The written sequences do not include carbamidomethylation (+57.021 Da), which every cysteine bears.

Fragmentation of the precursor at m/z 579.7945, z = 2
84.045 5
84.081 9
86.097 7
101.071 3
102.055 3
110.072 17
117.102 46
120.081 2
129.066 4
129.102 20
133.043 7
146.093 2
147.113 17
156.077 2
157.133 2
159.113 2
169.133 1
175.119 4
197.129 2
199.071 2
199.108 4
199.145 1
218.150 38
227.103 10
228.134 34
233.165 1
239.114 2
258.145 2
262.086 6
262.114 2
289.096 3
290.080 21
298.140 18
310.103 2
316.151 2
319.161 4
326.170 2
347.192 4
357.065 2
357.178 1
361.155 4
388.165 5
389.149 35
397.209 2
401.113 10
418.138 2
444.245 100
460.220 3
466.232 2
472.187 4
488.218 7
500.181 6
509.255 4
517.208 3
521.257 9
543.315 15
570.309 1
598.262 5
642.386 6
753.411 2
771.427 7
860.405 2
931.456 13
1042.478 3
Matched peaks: 147.113 y_1+, 218.150 y_2+, 347.192 y_3+, 444.245 y_4+, 543.315 y_5+, 642.386 y_6+, 771.427 y_7+, 931.456 y_8+, 466.232 y_8++, 228.134 b_2+, 388.165 b_3+, 517.208 b_4+, 129.102 y_1-H2O+, 753.411 y_7-H2O+, 521.257 y_9-H2O++, 500.181 b_4-NH3+, 598.262 b_5-H2O+, 169.133 VP-CO internal, 197.129 VP internal, 199.108 PE-CO internal, 199.145 VV internal, 227.103 PE internal, 262.086 CE-CO internal, 289.096 QC internal, 290.080 CE internal, 298.140 PEA internal, 326.170 VPE internal, 389.149 CEV internal, 397.209 VPEA internal, 418.138 QCE internal, 488.218 CEVV internal, 84.045 imm E-H2O, 84.081 imm K-NH3, 101.071 imm Q, 102.055 imm E, 133.043 imm C(cam)
Proposed sequence: VQCEVVPEAK
P(correct): 99%
Other possibilities: -
Theoretical neutral mass: 1157.5751 Da; Precursor error: -0.5 ppm; Cleavages seen: 8 of 9; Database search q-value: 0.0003; Residues whose order the peaks leave open: V1-Q2

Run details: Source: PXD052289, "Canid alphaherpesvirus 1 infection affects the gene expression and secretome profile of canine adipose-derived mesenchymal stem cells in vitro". The sample is from Canis lupus familiaris. Sample conditions: material: secretome (conditioned medium) of adipose-derived mesenchymal stem cells; medium: DMEM low glucose. Proteins were proteolysed with trypsin. Tandem mass spectra were obtained on Q Exactive Plus.